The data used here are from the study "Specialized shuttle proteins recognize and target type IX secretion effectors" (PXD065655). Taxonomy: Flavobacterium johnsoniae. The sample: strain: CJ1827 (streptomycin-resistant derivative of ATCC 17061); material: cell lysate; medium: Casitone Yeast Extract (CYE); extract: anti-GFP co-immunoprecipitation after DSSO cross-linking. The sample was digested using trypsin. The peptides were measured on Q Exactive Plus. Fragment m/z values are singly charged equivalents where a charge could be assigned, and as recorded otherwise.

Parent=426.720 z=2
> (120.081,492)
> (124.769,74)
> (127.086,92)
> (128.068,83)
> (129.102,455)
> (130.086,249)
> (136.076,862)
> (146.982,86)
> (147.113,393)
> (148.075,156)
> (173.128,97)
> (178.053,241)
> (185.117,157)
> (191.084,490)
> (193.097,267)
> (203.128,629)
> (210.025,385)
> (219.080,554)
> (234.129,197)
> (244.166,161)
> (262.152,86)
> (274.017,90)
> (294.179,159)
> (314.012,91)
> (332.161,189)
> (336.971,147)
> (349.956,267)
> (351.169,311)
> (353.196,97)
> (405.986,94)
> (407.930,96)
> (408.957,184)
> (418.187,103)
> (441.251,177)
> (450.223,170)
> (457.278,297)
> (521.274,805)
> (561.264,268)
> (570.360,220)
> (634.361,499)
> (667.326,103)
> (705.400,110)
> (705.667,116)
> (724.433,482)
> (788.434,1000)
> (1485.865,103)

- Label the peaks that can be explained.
  y1 +K	147.11
y3 +GM[Oxidation]	351.17
y5 +GL	521.27
y6 +L	634.36
y7 +A	705.40
y7(2+)	353.20
b2 +M[Oxidation]A	219.08
b3 +L	332.16
y1-H2O	129.10
y1-NH3	130.09
y5-CH4SO	457.28
y6-CH4SO	570.36
a2	191.08

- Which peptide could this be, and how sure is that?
  M[Oxidation]ALGLGM[Oxidation]K (firm, 99%)

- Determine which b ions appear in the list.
  b2 and b3.